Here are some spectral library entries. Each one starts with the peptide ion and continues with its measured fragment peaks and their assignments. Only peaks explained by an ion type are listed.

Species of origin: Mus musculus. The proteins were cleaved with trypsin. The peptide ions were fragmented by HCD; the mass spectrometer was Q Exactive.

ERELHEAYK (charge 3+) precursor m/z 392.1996
84.045 27 imm(E-H2O)
84.081 100 imm(K-NH3)
86.097 58 imm(L/I)
101.107 3 imm(K)
102.055 22 a1
110.071 67 imm(H)
112.087 13 imm(R-NH3)
129.102 67 y1-H2O
130.086 37 y1-NH3
136.075 32 imm(Y)
147.112 28 y1
286.151 7 b2
292.166 3 y2-H2O
310.172 12 y2
324.161 7 y5++
333.171 17 b5++
381.211 5 y3
386.194 4 prec-H2O+++
387.198 15 a3
397.691 29 b6++
415.192 13 b3
424.205 7 b7-H2O++
433.210 15 b7++
492.245 4 y4-H2O
500.283 7 a4
510.255 4 y4
528.275 12 b4
665.335 7 b5
ID confidence: confident

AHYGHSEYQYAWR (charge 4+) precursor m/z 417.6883
136.075 100 imm(Y)
158.092 6 y1-NH3
159.091 12 imm(W)
172.589 3 y2-NH3++
175.118 34 y1
181.108 7 a2
195.087 2 int GH
209.103 26 b2
217.081 3 int SE
230.128 4 int AW-CO
258.123 4 int AW
283.626 7 b5++
292.128 2 int YQ
318.137 7 b6-H2O++
327.143 11 b6++
344.171 10 a3
358.150 5 int HYG
361.197 50 y2
372.166 4 b3
382.658 12 b7-H2O++
391.663 23 b7++
415.208 2 y3-NH3
432.234 44 y3
445.183 2 int YGHS
473.196 11 b8++
537.223 4 b9++
566.248 7 b5
595.298 11 y4
635.268 2 b6-H2O
653.281 3 b6
764.311 4 b7-H2O
782.320 10 b7
917.388 2 a8
945.384 6 b8
1073.441 2 b9
ID confidence: confident

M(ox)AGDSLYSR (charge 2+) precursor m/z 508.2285
86.097 100 imm(L/I)
112.087 13 imm(R-NH3)
136.075 54 imm(Y)
155.081 23 b2-CH4SO
158.092 13 y1-NH3
175.118 65 y1
191.084 84 a2
212.102 26 b3-CH4SO
219.079 30 b2
244.092 6 int AGD
245.124 9 y2-NH3
260.087 5 int GDS
262.150 19 y2
276.100 6 b3
391.128 5 b4
408.186 10 y3-NH3
425.213 49 y3
476.229 12 prec-CH4SO++
499.717 11 prec-NH3++
538.299 21 y4
625.328 55 y5
740.359 22 y6
797.376 65 y7
868.410 19 y8
ID confidence: confident